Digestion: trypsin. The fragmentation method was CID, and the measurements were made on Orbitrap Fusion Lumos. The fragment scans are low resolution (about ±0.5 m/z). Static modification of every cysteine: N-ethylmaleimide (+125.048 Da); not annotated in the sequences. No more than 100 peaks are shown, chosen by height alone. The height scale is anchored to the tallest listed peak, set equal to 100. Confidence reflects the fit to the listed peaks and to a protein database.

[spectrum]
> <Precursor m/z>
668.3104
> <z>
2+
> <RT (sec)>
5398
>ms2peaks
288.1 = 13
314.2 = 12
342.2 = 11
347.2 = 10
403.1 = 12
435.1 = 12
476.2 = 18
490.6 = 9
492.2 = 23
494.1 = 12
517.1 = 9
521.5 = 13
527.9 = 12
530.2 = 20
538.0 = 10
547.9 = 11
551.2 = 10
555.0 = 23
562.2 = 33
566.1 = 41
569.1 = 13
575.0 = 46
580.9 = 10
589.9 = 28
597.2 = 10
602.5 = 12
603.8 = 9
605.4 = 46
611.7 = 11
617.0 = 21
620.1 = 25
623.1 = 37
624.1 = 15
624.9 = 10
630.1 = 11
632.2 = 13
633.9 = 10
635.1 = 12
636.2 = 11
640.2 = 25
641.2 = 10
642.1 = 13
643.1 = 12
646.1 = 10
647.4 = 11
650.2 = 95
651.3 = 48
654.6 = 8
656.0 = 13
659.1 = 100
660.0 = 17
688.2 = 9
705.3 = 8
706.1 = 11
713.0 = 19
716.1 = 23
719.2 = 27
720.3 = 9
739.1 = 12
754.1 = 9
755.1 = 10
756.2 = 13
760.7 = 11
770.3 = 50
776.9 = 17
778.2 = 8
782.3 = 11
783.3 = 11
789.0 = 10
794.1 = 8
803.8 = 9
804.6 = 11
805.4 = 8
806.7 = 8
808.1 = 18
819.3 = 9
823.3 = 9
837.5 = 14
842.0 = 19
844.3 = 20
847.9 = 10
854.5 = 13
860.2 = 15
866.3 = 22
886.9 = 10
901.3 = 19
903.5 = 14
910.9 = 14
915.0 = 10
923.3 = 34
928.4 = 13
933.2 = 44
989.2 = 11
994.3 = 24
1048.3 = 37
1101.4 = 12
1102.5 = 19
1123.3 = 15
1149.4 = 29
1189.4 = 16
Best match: DATDYFFELSK
Confidence in the match: 99%
Theoretical neutral mass: 1334.6030 Da
Intensity explained: 28%
Backbone bonds with an ion: 8 of 10
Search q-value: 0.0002
Precursor neutral mass: 1334.606 Da
Order not fixed by the main ion series: D1-A2, L9-S10
Peak annotations: b3 at 288.1; y3 at 347.2; b4 at 403.1; y4 at 476.2; b5 at 566.1; y9++ at 575.0; y5 at 623.1; y5 isotope at 624.1; p-H2O++ at 659.1; b6 at 713.0; y6 at 770.3; b7 at 860.2; y7 at 933.2; b8 at 989.2; y8 at 1048.3; y9 at 1149.4; b10 at 1189.4